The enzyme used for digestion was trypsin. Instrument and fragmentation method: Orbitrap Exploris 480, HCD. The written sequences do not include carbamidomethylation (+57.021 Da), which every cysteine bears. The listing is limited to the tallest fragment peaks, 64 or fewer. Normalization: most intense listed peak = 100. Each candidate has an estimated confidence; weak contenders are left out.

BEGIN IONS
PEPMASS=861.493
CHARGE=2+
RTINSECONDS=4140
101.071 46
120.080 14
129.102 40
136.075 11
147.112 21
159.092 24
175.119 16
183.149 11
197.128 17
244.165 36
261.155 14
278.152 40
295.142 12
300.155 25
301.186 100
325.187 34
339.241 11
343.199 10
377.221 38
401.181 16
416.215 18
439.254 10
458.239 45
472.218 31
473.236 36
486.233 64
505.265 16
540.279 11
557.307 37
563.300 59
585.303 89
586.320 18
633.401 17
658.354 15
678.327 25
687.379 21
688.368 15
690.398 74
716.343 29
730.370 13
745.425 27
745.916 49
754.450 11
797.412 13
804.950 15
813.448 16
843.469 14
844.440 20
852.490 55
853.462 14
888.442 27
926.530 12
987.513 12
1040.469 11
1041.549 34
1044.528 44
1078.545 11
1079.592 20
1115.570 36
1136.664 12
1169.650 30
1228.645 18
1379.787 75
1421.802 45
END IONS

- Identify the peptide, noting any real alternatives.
  LTQPIKDINIIGN(deam)GPK
Confidence in the match: high

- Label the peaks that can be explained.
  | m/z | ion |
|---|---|
| 101.071 | imm(Q) |
| 129.102 | y1-H2O |
| 147.112 | y1 |
| 197.128 | b2-H2O |
| 244.165 | y2 |
| 301.186 | y3 |
| 325.187 | b3-H2O |
| 339.241 | PIK internal |
| 343.199 | b3 |
| 416.215 | y4 |
| 473.236 | y5 |
| 586.320 | y6 |
| 690.398 | y13++ |
| 745.425 | y14-H2O++ |
| 745.916 | y14-NH3++ |
| 804.950 | y15++ |
| 813.448 | y8 |
| 852.490 | precursor-H2O++ |
| 926.530 | y9 |
| 1041.549 | y10 |
| 1136.664 | b10 |
| 1169.650 | y11 |
| 1379.787 | y13 |
| 1421.802 | b13 |

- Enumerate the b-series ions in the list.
  b3, b10 and b13.

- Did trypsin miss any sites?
  1 (after K6).

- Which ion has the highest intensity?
  The ion y3 gives the peak at m/z 301.186; it corresponds to the last 3 residues (GPK), charge 1+.